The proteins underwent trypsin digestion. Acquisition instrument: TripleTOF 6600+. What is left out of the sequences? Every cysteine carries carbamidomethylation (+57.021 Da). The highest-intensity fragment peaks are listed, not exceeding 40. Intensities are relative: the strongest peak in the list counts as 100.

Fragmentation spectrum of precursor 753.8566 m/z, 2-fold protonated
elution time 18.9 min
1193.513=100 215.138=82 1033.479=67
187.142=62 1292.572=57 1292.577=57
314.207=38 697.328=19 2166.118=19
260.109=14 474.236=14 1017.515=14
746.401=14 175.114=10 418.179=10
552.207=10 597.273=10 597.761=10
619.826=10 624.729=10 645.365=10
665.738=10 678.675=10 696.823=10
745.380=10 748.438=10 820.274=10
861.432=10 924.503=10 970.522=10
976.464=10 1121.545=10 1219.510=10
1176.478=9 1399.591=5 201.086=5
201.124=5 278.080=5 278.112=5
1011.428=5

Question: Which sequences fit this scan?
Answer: TIVCGDDTEDIIR
Chance of being right: 99%
Alternatives: -

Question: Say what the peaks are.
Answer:
a2: 187.142
b2: 215.138
b3: 314.207
b4: 474.236
y5: 645.365
y6: 746.401
y7: 861.432
y8: 976.464
y9: 1033.479
y10-NH3: 1176.478
y10: 1193.513
b11: 1219.510
y11: 1292.577

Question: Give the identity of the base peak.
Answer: The peak at m/z 1193.513 comes from y10, that is, the last 10 residues (CGDDTEDIIR), charge 1+.

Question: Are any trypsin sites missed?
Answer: There are none.

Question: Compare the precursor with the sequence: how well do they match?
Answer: Calculated m/z 753.8589 implies an error of -3.0 ppm.